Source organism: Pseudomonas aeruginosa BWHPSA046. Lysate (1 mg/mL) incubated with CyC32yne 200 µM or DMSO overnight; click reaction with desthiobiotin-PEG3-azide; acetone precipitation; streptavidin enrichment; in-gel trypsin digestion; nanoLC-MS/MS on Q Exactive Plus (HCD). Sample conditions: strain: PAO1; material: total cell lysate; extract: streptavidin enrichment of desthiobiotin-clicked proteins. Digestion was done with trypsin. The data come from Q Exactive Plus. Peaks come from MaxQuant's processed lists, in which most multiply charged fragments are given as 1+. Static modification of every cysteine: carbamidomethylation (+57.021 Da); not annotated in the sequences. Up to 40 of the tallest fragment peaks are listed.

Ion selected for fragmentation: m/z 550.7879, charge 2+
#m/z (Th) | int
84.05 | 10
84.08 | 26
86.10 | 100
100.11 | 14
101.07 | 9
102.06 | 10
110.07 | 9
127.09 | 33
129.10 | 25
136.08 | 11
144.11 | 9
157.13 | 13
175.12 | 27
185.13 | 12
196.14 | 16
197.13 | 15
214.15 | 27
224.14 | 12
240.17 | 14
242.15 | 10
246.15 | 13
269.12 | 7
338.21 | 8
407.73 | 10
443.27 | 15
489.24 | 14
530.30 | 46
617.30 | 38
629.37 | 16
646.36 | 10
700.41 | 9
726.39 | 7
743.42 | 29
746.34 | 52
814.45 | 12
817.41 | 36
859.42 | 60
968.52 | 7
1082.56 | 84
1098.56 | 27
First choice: QLLEQNEAR
Certainty: 0.99
PTMs: none
Precursor error: -0.9 ppm
Intensity explained: 44%
Cleavages seen: 7 of 8
Source protein: Malonate-semialdehyde dehydrogenase (bauC, Q9I702)
Order not shown by the fragments: Q1-L2
Identified fragments: 175.12 -> y1; 246.15 -> y2; 489.24 -> y4; 617.30 -> y5; 746.34 -> y6; 859.42 -> y7; 242.15 -> b2; 726.39 -> b6; 224.14 -> b2-H2O; 338.21 -> b3-NH3; 101.07 -> a1; 214.15 -> a2; 84.05 -> Imm-E-H2O; 86.10 -> Imm-L/I; 102.06 -> Imm-E